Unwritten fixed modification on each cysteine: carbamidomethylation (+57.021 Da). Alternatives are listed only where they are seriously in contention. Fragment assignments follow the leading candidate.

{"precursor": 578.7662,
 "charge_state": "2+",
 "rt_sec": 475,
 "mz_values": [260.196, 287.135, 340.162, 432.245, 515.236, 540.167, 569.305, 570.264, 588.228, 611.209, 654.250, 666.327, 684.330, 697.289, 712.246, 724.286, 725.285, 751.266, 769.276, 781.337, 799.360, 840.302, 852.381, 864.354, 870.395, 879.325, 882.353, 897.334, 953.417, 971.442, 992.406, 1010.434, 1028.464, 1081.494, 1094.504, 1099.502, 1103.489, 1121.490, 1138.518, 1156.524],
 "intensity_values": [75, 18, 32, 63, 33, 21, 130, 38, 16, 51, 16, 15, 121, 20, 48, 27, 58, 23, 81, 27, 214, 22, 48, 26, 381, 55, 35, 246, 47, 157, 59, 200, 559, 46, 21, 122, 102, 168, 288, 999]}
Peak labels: 1156.524: parent, 1028.464: y10, 870.395: y8, 897.334: b10, 799.360: y7, 971.442: y9, 569.305: y5, 1099.502: y11, 684.330: y6, 260.196: y2, 432.245: y4, 992.406: b11-H2O, 725.285: b8, 879.325: b10-H2O, 852.381: y8-H2O, 1081.494: y11-H2O, 340.162: b5-H2O, 697.289: a8, 287.135: b4, 588.228: b7, 666.327: y6-H2O
Candidate: GAGTADDHGDLK
Match probability: 0.99
Other contenders: -
Mods: none
Molecular formula: C46H73N15O20
Theoretical neutral mass: 1155.5156 Da
Mass error: +1.9 ppm
Share of listed intensity explained: 73%
Measured neutral mass: 1155.518 Da

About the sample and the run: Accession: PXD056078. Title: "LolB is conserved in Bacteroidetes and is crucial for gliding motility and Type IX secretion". Biological source: Flavobacterium johnsoniae. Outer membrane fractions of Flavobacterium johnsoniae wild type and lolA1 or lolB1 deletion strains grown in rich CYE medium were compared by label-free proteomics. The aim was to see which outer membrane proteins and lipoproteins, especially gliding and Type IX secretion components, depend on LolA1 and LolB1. Proteins were subjected to digestion with trypsin. The experiment used timsTOF Pro as its mass spectrometer.